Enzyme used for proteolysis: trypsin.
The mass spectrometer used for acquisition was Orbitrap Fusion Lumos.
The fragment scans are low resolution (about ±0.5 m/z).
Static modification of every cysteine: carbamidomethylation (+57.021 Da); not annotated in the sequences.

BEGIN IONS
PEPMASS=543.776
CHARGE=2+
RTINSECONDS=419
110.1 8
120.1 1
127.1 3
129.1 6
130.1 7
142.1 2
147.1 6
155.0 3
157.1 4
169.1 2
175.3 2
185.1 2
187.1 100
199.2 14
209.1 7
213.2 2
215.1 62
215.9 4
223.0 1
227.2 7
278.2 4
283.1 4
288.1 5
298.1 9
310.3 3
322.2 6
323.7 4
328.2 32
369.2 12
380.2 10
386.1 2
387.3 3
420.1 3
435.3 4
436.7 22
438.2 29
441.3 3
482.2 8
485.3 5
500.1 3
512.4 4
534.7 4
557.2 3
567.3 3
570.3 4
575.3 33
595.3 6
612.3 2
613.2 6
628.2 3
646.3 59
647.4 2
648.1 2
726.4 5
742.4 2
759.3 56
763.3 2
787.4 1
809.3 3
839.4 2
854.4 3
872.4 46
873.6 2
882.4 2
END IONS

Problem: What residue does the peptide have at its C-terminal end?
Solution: K, lysine.

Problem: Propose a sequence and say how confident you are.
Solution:
1) DVLLAHCMK	secure, 99%

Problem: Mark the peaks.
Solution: 187.1 -> a2, 215.1 -> b2, 646.3 -> y5, 759.3 -> y6, 872.4 -> y7, 575.3 -> y4, 328.2 -> b3, 438.2 -> y3, 436.7 -> y7^2, 380.2 -> y6^2, 110.1 -> H immonium, 130.1 -> y1-NH3, 147.1 -> y1, 129.1 -> y1-H2O, 288.1 -> y4^2, 323.7 -> y5^2, 278.2 -> y2, 512.4 -> b5, 441.3 -> b4, 420.1 -> y3-H2O, 310.3 -> b3-H2O, 854.4 -> y7-H2O, 742.4 -> y6-NH3, 873.6 -> y7 isotope, 647.4 -> y5 isotope